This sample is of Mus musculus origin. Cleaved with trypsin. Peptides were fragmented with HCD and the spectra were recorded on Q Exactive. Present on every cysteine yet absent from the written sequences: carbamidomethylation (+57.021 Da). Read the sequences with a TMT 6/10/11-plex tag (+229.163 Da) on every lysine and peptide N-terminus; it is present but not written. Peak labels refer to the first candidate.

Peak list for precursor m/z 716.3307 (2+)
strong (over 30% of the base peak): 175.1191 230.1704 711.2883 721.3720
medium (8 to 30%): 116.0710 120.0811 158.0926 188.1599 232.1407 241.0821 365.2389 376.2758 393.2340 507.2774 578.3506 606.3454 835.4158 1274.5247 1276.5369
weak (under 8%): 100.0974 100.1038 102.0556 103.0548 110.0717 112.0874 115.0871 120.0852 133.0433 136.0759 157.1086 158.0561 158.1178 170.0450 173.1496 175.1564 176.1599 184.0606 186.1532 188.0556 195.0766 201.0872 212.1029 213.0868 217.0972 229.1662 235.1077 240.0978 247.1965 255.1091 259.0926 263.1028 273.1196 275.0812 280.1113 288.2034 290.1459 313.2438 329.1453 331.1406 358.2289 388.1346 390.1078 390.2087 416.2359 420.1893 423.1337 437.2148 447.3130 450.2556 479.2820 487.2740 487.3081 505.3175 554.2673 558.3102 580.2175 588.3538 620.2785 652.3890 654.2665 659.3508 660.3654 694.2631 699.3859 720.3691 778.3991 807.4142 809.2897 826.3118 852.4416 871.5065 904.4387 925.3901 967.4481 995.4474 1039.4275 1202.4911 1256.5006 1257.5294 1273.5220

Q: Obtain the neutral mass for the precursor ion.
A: The value is 1430.647 Da, the product of (m/z − 1.00728) and 2.

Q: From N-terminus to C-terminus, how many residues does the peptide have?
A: Peptide length = 11 residues.

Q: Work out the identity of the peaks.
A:
112.0874 Imm-R-NH3
120.0811 Imm-F
133.0433 Imm-C(cam)
136.0759 Imm-Y
157.1086 y(1)-H2O
158.0926 y(1)-NH3
175.1191 y(1)
230.1704 tag ion
235.1077 FD-CO internal
263.1028 FD internal
273.1196 y(2)-NH3
275.0812 GGC internal
290.1459 y(2)
329.1453 GGVD internal
365.2389 a(1)
390.1078 DGGC internal
393.2340 b(1)
420.1893 y(3)-NH3
423.1337 CFD internal
437.2148 y(3)
450.2556 b(2)
479.2820 a(3)
507.2774 b(3)
578.3506 a(4)
580.2175 y(4)-NH3
606.3454 b(4)
654.2665 y(5)
694.2631 y(6)-NH3
711.2883 y(6)
721.3720 b(5)
778.3991 b(6)
809.2897 y(7)-NH3
826.3118 y(7)
835.4158 b(7)
925.3901 y(8)
967.4481 a(8)
995.4474 b(8)
1039.4275 y(10)

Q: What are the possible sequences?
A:
1. YGGVDGGCFDR [0.99]

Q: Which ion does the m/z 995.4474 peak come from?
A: The ion at m/z 995.4474 is b(8), corresponding to the first 8 residues (YGGVDGGC), charge 1+.

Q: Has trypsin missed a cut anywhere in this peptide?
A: Missed cleavages: none.

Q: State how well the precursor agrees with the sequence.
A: The calculated m/z comes out at 716.3299, for an error of +1.2 ppm.